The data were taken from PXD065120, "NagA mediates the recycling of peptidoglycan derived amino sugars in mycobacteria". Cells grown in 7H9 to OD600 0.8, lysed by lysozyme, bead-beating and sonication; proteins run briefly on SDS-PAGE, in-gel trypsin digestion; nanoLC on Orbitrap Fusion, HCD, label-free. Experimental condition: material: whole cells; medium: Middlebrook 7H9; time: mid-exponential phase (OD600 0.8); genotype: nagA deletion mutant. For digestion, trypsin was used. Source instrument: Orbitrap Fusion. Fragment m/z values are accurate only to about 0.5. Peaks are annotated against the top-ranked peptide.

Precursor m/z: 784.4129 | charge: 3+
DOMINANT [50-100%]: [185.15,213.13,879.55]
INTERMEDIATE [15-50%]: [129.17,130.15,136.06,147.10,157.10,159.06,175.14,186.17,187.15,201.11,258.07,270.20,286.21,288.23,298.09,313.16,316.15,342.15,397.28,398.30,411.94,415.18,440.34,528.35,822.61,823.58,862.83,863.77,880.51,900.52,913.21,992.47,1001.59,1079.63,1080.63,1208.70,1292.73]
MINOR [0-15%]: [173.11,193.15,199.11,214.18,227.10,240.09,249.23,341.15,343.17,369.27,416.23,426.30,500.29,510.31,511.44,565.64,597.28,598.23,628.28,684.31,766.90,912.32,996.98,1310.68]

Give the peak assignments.
y1 = 147.10 | immonium W = 159.06 | a2 = 185.15 | y3^2 = 199.11 | b2 = 213.13 | b3 = 342.15 | y3 = 397.28 | y3 M+1 = 398.30 | y7^2 = 411.94 | y8^2 = 440.34 | a4 = 500.29 | y4 = 510.31 | b4 = 528.35 | y5 = 597.28 | b6 = 684.31 | y7 = 822.61 | y16^2 = 862.83 | y8 = 879.55 | y8 M+1 = 880.51 | y9 = 992.47 | y10 = 1079.63 | y10 M+1 = 1080.63 | y11 = 1208.70 | y12-NH3 = 1292.73

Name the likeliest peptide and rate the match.
LVEWVGTEQTESLGPQSIHLK
Estimated probability: 0.99

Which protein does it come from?
Fatty acid synthase (MSMEI_4637, I7GCU8), residues 2209 to 2229.

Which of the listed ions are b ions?
b2, b3, b4 and b6.